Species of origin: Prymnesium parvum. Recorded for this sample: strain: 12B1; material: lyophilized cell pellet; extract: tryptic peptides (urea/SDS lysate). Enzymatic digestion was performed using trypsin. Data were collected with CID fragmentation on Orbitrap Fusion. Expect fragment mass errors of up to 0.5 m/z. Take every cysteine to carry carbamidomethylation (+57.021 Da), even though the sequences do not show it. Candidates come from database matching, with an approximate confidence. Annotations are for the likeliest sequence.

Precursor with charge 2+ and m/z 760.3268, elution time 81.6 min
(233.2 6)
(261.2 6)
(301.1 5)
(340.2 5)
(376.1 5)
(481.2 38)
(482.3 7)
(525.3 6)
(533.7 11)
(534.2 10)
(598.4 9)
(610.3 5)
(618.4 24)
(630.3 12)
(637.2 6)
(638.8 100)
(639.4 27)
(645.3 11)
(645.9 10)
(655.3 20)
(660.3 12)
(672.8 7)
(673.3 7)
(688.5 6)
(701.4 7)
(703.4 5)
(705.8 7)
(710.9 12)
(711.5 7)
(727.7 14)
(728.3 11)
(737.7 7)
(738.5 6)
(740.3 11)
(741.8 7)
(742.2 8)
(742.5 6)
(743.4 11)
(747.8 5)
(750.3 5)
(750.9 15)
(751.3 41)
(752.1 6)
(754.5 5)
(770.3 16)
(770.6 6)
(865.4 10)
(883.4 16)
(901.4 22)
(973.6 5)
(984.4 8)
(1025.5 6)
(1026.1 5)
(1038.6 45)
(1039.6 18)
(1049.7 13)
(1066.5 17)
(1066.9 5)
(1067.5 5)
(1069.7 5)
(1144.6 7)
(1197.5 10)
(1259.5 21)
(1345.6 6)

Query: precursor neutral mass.
It is 1518.639 Da, since (m/z − 1.00728) × 2 gives that value.

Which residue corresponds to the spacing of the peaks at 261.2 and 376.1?
gap=114.9; residue=aspartate (D); residue mass=115.0

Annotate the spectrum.
233.2: a2+
261.2: b2+
376.1: b3+
598.4: y4+
630.3: y10++
655.3: y5+
750.3: b6+
751.3: parent-H2O++
770.3: y6+
865.4: b7+
883.4: y7+
984.4: y8+
1144.6: y9+
1259.5: y10+
1345.6: b11+

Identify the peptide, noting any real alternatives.
FIDCTLDGM[Oxidation]FER [99%]